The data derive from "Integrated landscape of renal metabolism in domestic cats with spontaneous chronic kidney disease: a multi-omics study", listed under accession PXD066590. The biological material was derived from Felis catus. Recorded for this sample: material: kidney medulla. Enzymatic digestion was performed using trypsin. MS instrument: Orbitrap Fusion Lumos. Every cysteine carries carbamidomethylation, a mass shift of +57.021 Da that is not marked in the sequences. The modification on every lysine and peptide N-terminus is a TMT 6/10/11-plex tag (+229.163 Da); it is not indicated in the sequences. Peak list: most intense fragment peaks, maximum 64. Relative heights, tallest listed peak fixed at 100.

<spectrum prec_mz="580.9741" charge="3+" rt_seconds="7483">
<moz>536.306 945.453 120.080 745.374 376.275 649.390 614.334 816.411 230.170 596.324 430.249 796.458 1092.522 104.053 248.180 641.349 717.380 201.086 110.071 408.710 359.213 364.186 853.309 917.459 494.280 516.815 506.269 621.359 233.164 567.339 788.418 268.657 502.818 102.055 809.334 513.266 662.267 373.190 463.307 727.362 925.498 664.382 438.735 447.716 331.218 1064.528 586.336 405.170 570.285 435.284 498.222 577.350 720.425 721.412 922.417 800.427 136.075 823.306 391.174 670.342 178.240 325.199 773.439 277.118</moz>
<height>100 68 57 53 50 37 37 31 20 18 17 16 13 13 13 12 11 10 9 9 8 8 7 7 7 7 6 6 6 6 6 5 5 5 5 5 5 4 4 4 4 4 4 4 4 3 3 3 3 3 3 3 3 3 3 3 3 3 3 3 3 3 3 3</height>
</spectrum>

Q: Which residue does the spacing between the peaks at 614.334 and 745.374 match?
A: Gap of 131.040 observed, consistent with residue mass 131.040 for methionine (M).

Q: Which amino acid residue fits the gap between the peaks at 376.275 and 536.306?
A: The separation is 160.031, consistent with cysteine (C) with carbamidomethylation at residue mass 160.031.

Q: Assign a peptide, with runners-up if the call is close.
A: EAPSMAEFLCK
How sure: secure, 99%

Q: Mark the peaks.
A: imm(E) at 102.055, imm(M) at 104.053, imm(F) at 120.080, internal AE at 201.086, intact tag at 230.170, y2(2+) at 268.657, internal EF at 277.118, y3(2+) at 325.199, a1 at 331.218, b1 at 359.213, y1 at 376.275, b2 at 430.249, y2 at 536.306, a4 at 586.336, b4-H2O at 596.324, b4 at 614.334, y3 at 649.390, a5 at 717.380, b5-H2O at 727.362, b5 at 745.374, a6 at 788.418, y4 at 796.458, b6 at 816.411, a7 at 917.459, y5 at 925.498, b7 at 945.453, a8 at 1064.528, b8 at 1092.522

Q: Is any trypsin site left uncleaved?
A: No.